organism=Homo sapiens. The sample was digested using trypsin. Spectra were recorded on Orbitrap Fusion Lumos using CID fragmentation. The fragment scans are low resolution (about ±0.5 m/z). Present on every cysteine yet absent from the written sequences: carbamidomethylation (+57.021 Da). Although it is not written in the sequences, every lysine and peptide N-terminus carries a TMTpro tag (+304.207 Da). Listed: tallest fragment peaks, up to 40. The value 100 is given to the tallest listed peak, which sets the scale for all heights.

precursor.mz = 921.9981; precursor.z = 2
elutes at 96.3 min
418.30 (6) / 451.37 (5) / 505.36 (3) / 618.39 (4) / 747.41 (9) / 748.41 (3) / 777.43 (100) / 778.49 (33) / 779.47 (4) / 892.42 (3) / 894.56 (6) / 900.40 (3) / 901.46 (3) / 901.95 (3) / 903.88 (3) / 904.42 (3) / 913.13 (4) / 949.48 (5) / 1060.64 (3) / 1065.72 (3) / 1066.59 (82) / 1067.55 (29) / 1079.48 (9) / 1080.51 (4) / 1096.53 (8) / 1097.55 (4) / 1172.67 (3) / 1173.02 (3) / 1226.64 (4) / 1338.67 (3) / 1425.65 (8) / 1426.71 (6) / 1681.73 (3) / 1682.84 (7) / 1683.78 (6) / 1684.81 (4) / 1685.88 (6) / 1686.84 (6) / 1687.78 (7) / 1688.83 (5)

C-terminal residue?
It is arginine (R).

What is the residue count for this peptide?
Residue count: 14.

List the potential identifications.
LSLEFGDPASSLFR
Conf.: high
Could also be: none in contention

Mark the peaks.
y7 777.43 | y8 892.42 | y9 949.48 | y10 1096.53 | y12 1338.67 | y13 1425.65 | b1 418.30 | b2 505.36 | b3 618.39 | b4 747.41 | b5 894.56 | b7 1066.59 | y10-NH3 1079.48 | p-H2O^2 913.13 | b4 13C 748.41 | y7 13C 778.49 | b7 13C 1067.55 | y10-NH3 13C 1080.51 | y10 13C 1097.55 | y13 13C 1426.71